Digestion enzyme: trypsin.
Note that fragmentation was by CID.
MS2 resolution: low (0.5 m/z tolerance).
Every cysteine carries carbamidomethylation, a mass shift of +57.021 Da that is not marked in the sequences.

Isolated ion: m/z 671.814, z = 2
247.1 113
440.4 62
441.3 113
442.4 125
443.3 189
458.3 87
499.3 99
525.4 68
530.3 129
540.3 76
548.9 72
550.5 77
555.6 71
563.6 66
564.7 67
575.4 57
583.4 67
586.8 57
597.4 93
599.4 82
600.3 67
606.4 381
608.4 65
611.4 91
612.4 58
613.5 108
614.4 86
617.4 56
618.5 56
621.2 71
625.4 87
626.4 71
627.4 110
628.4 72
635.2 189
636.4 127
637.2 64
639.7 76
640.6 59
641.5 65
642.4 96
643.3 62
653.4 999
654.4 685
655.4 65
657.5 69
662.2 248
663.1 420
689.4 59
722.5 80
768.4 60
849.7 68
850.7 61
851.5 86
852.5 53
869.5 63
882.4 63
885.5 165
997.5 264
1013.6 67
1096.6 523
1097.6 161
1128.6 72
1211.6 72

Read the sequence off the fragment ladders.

The precursor at m/z 671.814, charge 2+, has a neutral mass of 1341.613 Da.

y series from the C-terminal end, starting value H2O + H+ (19.018):
y2 247.1: +228.1 = possibly D + L/I, or E + V, or M + P, or N + N (order not shown)
y? 575.4: +328.3 = an unread stretch
y? 722.5: +147.1 = maybe F, or M(+15.99)
y? 885.5: +163.0 = Y
y? 1013.6: +128.1 = possibly K/Q, or A + G (order not shown)
y? 1128.6: +115.0 = D
Step from the last y ion to MH+: 214.0 = possibly D + V, or L/I + T (order not shown)

From the N-terminus, the b series, with one proton (1.007) as its origin:
b? 458.3: +457.3 = an unread stretch
b? 768.4: +310.1 = possibly F + Y, or M(+15.99) + Y (order not shown)
b? 869.5: +101.1 = T
b? 997.5: +128.0 = K/Q
b? 1096.6: +99.1 = V
b? 1211.6: +115.0 = D
Last b ion to whole peptide (MH+, less water): 113.0 = L/I

Sequence with mass gaps: [gap 214.0]D[gap 128.1]Y[gap 147.1]T(K/Q)VDL. Leu and Ile weigh the same, so both are written L.

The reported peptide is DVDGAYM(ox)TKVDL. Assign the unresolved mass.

DV accounts for the 214.0 gap (calc. 214.095).
GA accounts for the 128.1 gap (calc. 128.059).
M(ox) accounts for the 147.1 gap (calc. 147.035).
Peptide mass: 1341.612 Da (calculated).

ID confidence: 99%
Matched peaks: 247.1 -> y2 | 440.4 -> b5-H2O | 443.3 -> y7++ | 458.3 -> b5 | 499.3 -> b9++ | 575.4 -> y5 | 606.4 -> b11++ | 663.1 -> p-H2O++ | 722.5 -> y6 | 768.4 -> b7 | 869.5 -> b8 | 885.5 -> y7 | 997.5 -> b9 | 1013.6 -> y9 | 1096.6 -> b10 | 1097.6 -> b10 isotope | 1128.6 -> y10 | 1211.6 -> b11